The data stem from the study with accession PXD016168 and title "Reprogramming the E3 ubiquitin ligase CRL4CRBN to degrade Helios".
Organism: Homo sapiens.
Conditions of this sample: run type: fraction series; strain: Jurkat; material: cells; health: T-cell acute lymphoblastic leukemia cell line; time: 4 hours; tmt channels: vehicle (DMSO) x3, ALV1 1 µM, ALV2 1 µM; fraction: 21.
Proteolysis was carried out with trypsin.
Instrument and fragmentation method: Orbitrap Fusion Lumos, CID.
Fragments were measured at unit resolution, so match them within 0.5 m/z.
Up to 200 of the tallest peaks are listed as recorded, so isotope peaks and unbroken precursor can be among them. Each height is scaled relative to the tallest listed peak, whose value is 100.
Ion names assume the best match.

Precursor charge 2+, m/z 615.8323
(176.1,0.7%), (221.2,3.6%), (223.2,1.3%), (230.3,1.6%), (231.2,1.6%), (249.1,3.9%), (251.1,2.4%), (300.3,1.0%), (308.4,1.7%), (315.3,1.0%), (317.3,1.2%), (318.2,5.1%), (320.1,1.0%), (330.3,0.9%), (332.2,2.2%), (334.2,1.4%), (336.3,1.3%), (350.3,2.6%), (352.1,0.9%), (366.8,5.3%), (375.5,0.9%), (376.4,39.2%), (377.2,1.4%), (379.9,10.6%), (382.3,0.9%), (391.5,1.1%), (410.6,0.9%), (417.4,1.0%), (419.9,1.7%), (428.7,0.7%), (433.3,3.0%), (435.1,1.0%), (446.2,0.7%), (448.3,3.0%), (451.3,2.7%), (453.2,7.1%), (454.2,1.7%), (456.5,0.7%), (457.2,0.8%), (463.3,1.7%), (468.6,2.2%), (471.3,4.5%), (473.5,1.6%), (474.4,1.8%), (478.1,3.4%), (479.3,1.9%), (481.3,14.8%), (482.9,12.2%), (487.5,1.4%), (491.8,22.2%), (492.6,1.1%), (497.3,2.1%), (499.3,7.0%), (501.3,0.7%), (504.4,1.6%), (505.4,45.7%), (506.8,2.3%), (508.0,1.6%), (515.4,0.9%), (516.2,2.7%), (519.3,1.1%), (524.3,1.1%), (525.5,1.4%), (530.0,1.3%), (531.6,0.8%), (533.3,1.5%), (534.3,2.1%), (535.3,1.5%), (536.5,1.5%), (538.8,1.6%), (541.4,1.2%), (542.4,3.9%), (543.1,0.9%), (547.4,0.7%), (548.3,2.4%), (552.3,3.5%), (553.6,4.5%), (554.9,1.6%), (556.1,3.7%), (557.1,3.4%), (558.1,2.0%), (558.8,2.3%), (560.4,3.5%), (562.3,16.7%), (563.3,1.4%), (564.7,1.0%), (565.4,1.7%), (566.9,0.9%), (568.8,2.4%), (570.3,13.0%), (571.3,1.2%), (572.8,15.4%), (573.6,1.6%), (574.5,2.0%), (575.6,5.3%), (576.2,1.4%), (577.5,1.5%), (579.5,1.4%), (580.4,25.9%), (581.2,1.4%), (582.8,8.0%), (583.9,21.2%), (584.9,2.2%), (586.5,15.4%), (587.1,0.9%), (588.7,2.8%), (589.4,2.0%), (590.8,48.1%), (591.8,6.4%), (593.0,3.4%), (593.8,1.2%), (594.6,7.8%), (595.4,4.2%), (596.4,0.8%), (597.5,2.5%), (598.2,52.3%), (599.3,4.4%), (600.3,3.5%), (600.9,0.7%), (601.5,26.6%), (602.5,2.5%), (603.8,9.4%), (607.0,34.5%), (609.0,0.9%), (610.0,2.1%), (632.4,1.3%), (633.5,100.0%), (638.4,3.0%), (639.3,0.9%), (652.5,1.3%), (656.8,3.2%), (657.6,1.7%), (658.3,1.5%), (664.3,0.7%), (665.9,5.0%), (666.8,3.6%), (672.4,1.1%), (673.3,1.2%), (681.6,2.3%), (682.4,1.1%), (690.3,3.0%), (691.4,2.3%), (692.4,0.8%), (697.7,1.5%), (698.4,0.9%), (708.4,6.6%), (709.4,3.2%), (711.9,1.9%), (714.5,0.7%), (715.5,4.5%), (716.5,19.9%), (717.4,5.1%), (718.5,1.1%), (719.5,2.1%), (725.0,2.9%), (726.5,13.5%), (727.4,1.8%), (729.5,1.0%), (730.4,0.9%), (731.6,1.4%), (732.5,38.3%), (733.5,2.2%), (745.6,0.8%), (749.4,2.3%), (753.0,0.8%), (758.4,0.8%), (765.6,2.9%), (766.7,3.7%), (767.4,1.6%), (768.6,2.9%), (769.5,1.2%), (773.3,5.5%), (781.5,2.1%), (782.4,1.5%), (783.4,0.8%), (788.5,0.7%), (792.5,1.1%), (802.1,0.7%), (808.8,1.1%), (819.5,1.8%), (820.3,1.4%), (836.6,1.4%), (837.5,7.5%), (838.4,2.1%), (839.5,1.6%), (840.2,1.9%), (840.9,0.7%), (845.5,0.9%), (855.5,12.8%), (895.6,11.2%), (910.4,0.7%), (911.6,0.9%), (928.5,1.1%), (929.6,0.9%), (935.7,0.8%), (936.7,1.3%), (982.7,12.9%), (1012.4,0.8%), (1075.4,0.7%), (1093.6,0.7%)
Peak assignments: a2 (221.2) | b2 (249.1) | b3-H2O (318.2) | y1 (376.4) | y1 M+1 (377.2) | a4 (471.3) | b4-H2O (481.3) | y6-H2O++ (482.9) | y6++ (491.8) | b4 (499.3) | y2 (505.4) | b5-H2O (580.4) | b5 (598.2) | b5 M+1 (599.3) | precursor-H2O++ (607.0) | y3 (633.5) | b6-H2O (708.4) | y4-NH3 (715.5) | b6 (726.5) | b6 M+1 (727.4) | y4 (732.5) | y4 M+1 (733.5) | b7-H2O (837.5) | b7 (855.5) | y5 (895.6) | y6 (982.7)
Proposed peptide: FTSYVQEK[TMT6plex] - 99%
Error: +0.4 ppm
Explained intensity: 49%
Backbone bonds with an ion: 6 of 7
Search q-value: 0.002
Species: Homo sapiens